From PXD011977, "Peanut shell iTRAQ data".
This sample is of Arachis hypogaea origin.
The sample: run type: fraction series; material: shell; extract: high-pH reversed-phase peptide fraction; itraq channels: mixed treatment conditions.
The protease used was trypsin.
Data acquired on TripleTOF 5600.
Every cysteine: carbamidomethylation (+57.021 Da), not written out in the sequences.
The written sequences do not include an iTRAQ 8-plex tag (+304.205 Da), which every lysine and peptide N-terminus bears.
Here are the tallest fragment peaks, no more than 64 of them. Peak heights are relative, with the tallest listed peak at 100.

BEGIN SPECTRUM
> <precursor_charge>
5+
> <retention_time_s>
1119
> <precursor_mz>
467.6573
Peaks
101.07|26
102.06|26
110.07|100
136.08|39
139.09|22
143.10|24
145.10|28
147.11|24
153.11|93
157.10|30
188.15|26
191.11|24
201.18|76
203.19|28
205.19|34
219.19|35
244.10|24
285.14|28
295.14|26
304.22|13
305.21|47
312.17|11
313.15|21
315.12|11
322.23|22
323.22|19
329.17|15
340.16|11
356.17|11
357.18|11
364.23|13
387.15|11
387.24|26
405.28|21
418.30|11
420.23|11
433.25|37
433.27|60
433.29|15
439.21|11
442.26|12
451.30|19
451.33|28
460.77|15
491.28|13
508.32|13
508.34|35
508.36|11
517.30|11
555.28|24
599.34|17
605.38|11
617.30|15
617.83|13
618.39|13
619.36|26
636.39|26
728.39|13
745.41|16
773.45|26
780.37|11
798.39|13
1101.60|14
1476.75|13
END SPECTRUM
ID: QPSQLELDQAFHQGK
Confidence in the match: secure
Alternatives: none in contention
PTMs: only the fixed ones
Molecular formula: C89[13C]14H164N28[15N]2O31
Monoisotopic mass: 2333.2589 Da
Mass error: -3.8 ppm
Backbone bonds with an ion: 9 of 14
Observed mass: 2333.250 Da
Stretches of unproven order: P2-Q4, E6-L7, D8-A10
Interpreted peaks:
Imm-H	110.07
b_1	433.27
tag ion	305.21
y_2	508.34
y_1	451.33
y_4	773.45
y_4 2+	387.24
y_3	636.39
PSQ-H2O internal	295.14
Imm-Q	101.07
y_3-NH3	619.36
PSQLE internal	555.28
PSQ internal	313.15
a_1	405.28
b_3-H2O	599.34
b_4	745.41
y_5 2+	460.77
y_10	1476.75
b_4-NH3	728.39
y_3-H2O	618.39
y_8 2+	617.83
DQA internal	315.12
AFH internal	356.17
LDQ internal	357.18